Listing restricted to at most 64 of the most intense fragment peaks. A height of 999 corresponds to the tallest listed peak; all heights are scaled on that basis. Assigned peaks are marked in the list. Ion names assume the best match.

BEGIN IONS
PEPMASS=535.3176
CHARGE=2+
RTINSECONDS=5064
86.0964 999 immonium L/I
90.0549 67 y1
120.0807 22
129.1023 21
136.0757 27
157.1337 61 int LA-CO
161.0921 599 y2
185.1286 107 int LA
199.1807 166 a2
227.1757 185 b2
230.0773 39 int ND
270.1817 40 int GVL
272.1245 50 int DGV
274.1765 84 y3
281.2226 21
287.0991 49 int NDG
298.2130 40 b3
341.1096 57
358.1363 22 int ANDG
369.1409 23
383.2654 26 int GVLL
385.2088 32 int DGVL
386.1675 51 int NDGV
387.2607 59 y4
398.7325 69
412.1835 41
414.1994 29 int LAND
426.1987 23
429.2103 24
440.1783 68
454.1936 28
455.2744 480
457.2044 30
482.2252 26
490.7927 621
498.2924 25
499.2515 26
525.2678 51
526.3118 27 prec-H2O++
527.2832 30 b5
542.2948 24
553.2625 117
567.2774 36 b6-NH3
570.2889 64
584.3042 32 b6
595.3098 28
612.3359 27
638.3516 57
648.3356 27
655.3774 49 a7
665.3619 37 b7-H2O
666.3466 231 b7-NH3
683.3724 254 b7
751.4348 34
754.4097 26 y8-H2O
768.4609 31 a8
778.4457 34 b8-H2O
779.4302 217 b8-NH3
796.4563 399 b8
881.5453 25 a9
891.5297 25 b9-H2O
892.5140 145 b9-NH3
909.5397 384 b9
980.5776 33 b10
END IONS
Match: ILANDGVLLAA [almost certain]
Precursor error: +2.6 ppm | Explained intensity: 70% | Backbone bonds with an ion: 8 of 10 | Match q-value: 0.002 | Species: Homo sapiens | Residues whose order the peaks leave open: N4-D5

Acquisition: This one is from Homo sapiens. No enzymatic digestion preceded the measurement of these peptides. Mass spectrometer: Orbitrap Fusion. Fragmentation method: HCD.